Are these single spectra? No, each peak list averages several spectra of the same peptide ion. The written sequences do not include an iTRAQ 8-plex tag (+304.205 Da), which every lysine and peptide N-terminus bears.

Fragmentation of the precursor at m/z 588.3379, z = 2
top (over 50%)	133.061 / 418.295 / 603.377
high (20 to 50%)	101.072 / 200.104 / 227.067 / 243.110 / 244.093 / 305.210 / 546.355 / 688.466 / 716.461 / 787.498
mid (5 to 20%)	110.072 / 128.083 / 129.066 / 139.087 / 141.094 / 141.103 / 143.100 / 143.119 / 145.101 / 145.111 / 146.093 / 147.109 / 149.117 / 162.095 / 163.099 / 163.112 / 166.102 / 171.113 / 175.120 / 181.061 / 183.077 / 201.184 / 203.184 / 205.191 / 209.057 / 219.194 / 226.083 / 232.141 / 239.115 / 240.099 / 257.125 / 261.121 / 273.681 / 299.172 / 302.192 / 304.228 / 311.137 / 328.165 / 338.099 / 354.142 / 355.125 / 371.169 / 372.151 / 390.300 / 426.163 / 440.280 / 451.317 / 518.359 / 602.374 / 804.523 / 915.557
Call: LQGIAQQN
Confidence: 99%
Modified residues: only the fixed ones
Chemical formula: C43[13C]7H86N15[15N]O16
Calculated mass: 1174.6613 Da
Backbone bonds with an ion: 7 of 7
Assigned peaks:
101.072 → imm. Q
133.061 → y1
143.119 → internal GI-CO
171.113 → internal GI
200.104 → internal AQ
243.110 → y2-H2O
244.093 → y2-NH3
257.125 → internal QQ
261.121 → y2
299.172 → internal QGI
305.210 → intact tag
328.165 → internal AQQ
371.169 → y3-H2O
372.151 → y3-NH3
390.300 → a1
418.295 → b1
518.359 → a2
546.355 → b2
603.377 → b3
688.466 → a4
716.461 → b4
787.498 → b5
915.557 → b6

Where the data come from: Organism: Escherichia coli. Ion dissociation was performed by HCD.